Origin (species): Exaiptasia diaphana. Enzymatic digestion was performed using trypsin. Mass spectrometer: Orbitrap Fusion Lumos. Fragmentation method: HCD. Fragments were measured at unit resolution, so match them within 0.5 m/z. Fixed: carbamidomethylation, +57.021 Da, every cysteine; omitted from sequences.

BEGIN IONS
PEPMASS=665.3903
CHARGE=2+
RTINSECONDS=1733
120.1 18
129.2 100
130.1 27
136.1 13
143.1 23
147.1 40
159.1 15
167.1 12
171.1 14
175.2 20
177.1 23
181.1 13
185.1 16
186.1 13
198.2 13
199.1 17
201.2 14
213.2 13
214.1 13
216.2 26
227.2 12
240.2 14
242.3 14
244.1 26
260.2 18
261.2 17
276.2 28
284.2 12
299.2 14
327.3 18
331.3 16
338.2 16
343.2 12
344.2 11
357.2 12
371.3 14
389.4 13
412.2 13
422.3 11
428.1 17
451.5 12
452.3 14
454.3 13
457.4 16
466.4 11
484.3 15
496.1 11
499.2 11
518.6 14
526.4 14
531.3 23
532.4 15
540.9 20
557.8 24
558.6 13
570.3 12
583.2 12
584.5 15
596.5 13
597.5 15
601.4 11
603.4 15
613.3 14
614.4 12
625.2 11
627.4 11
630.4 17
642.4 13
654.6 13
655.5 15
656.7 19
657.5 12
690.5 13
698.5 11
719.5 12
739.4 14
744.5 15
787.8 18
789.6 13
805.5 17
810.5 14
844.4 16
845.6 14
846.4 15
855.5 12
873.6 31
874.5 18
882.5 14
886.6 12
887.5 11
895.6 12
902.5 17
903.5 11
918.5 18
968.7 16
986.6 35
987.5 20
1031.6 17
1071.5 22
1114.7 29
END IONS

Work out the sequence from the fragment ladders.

Precursor m/z 665.3903, charge 2+, neutral mass 1328.766 Da.

y ladder, read from the C-terminal end, beginning with water plus a proton (19.018):
y1 147.1: +128.1 = K/Q
y2 260.2: +113.1 = L/I
y3 331.3: +71.1 = A
y5 531.3: +200.0 = a mass that would fit A + E, or L/I + S, or T + V
y6 630.4: +99.1 = V
y7 744.5: +114.1 = N
y8 873.6: +129.1 = E
y9 986.6: +113.0 = L/I
y10 1114.7: +128.1 = K/Q
Difference between MH+ and the last y ion: 215.1 = a mass that would fit K/Q + S, or N + T

b ladder, read from the N-terminal end, beginning with a proton (1.007):
b2 216.2: +215.2 = a mass that would fit K/Q + S, or N + T
b3 344.2: +128.0 = K/Q
b4 457.4: +113.2 = L/I
b 886.6: +429.2 = a gap, left open

b 886.6 plus y 531.3 differs from the neutral mass plus two protons by 87.1 = S
b 886.6 plus y 331.3 differs from the neutral mass plus two protons by 112.9 = L/I

Putting the steps together: {215.2}(K/Q)LENVSLAL(K/Q). This is not a full sequence. Mass does not tell L from I, so L stands for either.

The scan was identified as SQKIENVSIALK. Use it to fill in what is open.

215.2: SQ, 215.091 by calculation
The whole peptide comes to 1328.766 Da, against 1328.766 measured.

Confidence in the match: 99%
Peaks accounted for:
147.1 → y1+
260.2 → y2+
331.3 → y3+
531.3 → y5+
630.4 → y6+
744.5 → y7+
873.6 → y8+
986.6 → y9+
1114.7 → y10+
216.2 → b2+
344.2 → b3+
457.4 → b4+
886.6 → b8+
129.2 → y1-H2O+
855.5 → y8-H2O+
198.2 → b2-H2O+
199.1 → b2-NH3+
656.7 → prec-H2O++
874.5 → y8+ iso1
987.5 → y9+ iso1